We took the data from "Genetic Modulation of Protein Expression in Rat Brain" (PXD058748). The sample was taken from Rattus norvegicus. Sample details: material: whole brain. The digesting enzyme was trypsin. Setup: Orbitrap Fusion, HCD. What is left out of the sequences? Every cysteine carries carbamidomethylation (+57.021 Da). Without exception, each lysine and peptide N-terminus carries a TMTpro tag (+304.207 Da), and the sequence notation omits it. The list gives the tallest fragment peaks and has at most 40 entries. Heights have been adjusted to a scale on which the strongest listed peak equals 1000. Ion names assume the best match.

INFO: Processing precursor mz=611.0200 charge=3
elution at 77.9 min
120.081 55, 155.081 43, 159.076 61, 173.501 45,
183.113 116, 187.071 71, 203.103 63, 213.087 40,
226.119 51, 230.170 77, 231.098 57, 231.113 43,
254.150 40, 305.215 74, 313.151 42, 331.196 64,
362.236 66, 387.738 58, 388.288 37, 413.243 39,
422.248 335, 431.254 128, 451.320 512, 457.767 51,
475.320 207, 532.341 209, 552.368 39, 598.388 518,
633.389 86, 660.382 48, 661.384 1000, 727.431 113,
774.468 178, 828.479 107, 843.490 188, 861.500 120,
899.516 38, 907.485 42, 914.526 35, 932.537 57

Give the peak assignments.
| m/z | ion |
|---|---|
| 451.320 | y(1) |
| 598.388 | y(2) |
| 727.431 | y(3) |
| 828.479 | y(4) |
| 899.516 | y(5) |
| 362.236 | b(1) |
| 475.320 | b(2) |
| 532.341 | b(3) |
| 661.384 | b(4) |
| 774.468 | b(5) |
| 861.500 | b(6) |
| 932.537 | b(7) |
| 843.490 | b(6)-H2O |
| 914.526 | b(7)-H2O |
| 633.389 | a(4) |
| 159.076 | internal SA |
| 187.071 | internal GE |
| 203.103 | internal TE-CO |
| 213.087 | internal TE-H2O |
| 231.098 | internal TE |
| 120.081 | imm(F) |
| 305.215 | whole tag |

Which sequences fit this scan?
GLGEISAATEFK - very high, 99%

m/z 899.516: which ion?
The m/z 899.516 peak is y(5), meaning the last 5 residues (ATEFK), charge 1+.

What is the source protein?
Neural cell adhesion molecule 1 (Ncam1, P13596), residues 594 to 605.

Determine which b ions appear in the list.
b1, b2, b3, b4, b5, b6 and b7.